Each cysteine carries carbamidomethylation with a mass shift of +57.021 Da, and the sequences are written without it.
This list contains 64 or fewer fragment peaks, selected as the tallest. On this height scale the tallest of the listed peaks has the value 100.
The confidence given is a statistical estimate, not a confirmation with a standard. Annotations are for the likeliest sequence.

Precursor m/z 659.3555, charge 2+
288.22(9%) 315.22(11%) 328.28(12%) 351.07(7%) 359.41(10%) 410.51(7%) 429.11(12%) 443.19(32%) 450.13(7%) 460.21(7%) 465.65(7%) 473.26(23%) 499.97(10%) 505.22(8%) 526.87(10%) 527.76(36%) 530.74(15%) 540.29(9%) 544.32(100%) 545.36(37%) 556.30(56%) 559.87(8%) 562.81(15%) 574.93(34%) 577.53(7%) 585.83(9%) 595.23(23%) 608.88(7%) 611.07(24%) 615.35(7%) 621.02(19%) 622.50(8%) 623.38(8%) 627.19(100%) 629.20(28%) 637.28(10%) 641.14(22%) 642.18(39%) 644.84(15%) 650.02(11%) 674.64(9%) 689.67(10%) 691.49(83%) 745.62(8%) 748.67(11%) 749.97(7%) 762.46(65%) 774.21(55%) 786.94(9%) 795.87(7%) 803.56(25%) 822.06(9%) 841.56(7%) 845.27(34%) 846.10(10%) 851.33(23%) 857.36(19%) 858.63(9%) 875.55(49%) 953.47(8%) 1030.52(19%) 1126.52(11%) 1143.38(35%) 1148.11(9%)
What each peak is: 288.22 y_2+ | 473.26 y_4+ | 544.32 y_5+ | 691.49 y_6+ | 762.46 y_7+ | 875.55 y_8+ | 443.19 b_4+ | 556.30 b_5+ | 627.19 b_6+ | 845.27 b_8+ | 1030.52 b_10+ | 1126.52 b_11-NH3+ | 545.36 y_5+ isotope | 846.10 b_8+ isotope
Possible peptides: {"(-17.03)-QLAM(+15.99)IAFANALR": "99%"}
Modifications: cyclisation to pyroglutamate on the N-terminus and oxidation on M4 | Precursor error: +4.1 ppm | Cleavages seen: 6 of 11 | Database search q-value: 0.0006 | From protein: CCT-beta (Tb11.42.0003, Q386W9) | Location: 432-443 | Species: Trypanosoma brucei | Neutral mass: 1316.696 Da

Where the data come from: The sample under study is from Trypanosoma brucei. Experimental condition: material: cell lysate; treatment: affinity pull-down with TbUMSBP2 bait; extract: high-salt eluate, SDS-PAGE gel band, tryptic digest. Protease used: trypsin. Instrument: LTQ Orbitrap, CID. Fragment tolerance: 0.5 m/z.